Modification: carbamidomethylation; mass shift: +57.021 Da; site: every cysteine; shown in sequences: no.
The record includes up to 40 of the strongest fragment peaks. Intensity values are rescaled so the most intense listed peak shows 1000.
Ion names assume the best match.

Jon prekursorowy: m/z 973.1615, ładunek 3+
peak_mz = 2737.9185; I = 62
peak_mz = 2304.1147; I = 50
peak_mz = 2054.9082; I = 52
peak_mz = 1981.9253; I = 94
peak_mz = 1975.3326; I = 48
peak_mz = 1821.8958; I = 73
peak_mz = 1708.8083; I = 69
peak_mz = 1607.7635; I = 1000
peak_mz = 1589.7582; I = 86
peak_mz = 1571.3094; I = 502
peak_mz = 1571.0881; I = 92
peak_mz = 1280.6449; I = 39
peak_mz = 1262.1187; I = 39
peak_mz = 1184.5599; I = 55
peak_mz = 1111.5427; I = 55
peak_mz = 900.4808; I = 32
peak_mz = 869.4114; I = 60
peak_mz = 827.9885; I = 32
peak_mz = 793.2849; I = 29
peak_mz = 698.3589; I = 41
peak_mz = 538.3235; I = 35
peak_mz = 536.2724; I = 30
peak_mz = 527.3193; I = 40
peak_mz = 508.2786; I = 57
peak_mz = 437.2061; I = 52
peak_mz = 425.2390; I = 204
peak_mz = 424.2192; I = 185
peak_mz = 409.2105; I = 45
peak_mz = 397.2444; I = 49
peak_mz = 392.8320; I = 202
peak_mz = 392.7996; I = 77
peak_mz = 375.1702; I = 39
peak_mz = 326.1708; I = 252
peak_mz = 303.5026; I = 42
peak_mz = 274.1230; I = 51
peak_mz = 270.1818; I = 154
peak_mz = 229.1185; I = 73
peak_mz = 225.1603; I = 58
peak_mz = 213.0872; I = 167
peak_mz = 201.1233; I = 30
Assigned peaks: 424.2192 y4, 869.4114 y8, 1111.5427 y10 +EL, 1607.7635 y15, 1708.8083 y16 +T, 1821.8958 y17 +L, 1981.9253 y18 +C, 270.1818 b3 +GLV, 1589.7582 y15-H2O, 201.1233 internal LS, 213.0872 internal PD, 229.1185 internal VE, 274.1230 internal IC, 326.1708 internal VEP, 375.1702 internal CLT, 425.2390 internal PDLV, 538.3235 internal PDLVI, 698.3589 internal PDLVIC
Shortlist:
  GLVEPDLVICLTPGNLDELSSRN(+0.98)GYGK 90%
PTMs: deamidation on N23 | Elemental formula: C126H205N33O44S | Calculated monoisotopic mass: 2916.4539 Da | Intensity explained: 61%

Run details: Sample origin: Schistosoma mansoni. Digestion enzyme: trypsin.